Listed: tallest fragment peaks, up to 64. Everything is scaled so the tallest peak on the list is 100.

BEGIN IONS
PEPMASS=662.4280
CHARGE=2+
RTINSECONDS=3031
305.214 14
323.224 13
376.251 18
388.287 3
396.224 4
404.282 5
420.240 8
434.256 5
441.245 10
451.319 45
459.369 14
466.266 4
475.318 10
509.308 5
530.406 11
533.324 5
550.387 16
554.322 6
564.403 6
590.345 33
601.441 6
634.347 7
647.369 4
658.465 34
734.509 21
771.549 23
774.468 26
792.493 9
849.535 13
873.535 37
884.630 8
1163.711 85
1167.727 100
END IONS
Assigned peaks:
y1 +K(+304.21): 451.32
y2 +V: 550.39
y4 +AL: 734.51
y5 +D: 849.54
b1 +(+304.21)-A: 376.25
b2 +V: 475.32
b3 +D: 590.35
b5 +AL: 774.47
b6 +V: 873.54
whole tag: 305.21
Proposed sequence: (+304.21)-AVDALVK(+304.21)
Estimated confidence: good
Modified residues: a TMTpro tag on the N-terminus and a TMTpro tag on K7
Elemental formula: C48[13C]14H108N10[15N]4O16
Calculated monoisotopic mass: 1322.8419 Da
Mass error: -0.3 ppm
Matched intensity: 38%
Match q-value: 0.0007
Measured neutral mass: 1322.841 Da

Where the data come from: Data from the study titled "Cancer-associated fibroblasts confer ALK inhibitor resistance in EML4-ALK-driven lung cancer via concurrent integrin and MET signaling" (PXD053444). The sample was taken from Homo sapiens. Conditions of this sample: run type: fraction series; extract: whole proteome (no phospho-enrichment); tmt channels: vehicle (DMSO) or ALK inhibitor (AL1), monoculture or coculture with fibroblasts, 4 replicates each; fraction: 17. Digestion was done with trypsin. The instrument was Q Exactive.